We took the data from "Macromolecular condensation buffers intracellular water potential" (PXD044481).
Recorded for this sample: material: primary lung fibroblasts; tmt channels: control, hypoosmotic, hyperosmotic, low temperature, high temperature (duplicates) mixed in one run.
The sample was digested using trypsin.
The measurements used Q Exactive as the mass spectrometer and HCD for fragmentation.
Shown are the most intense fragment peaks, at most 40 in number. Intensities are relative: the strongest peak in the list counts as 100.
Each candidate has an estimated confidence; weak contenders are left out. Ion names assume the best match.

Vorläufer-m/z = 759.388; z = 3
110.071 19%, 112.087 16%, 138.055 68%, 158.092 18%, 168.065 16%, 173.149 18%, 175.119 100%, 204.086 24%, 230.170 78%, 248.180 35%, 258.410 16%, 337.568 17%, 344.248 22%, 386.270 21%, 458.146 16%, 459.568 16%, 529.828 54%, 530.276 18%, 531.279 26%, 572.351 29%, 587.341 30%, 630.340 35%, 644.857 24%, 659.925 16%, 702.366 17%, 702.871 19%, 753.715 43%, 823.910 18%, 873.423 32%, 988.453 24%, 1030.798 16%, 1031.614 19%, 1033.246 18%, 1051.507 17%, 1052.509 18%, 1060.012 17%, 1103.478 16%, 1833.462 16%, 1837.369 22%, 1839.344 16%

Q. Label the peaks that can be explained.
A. y_1 175.12 | intact tag 230.17 | y_8 2+ 529.83 | parent-NH3 3+ 753.72 | b_3 630.34 | b_6 873.42 | y_9 2+ 587.34 | y_6 572.35 | b_7 988.45 | y_10 2+ 644.86 | b_1 386.27 | y_11 2+ isotope 702.87 | y_1-NH3 158.09 | y_14 2+ 823.91 | y_11 2+ 702.37 | immonium R-NH3 112.09 | b_8 1103.48

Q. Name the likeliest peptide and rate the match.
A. [+229.1629]-REDAGDDDDK[+229.1629]EGAIGVR
Estimated probability: 99%

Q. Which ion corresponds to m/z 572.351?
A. That's y_6 at m/z 572.351, in other words the last 6 residues (GAIGVR), charge 1+.

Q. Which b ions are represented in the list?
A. b1, b3, b6, b7 and b8.

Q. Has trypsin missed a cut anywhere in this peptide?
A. Missed cleavages: 2; C-terminal to R1 and K10.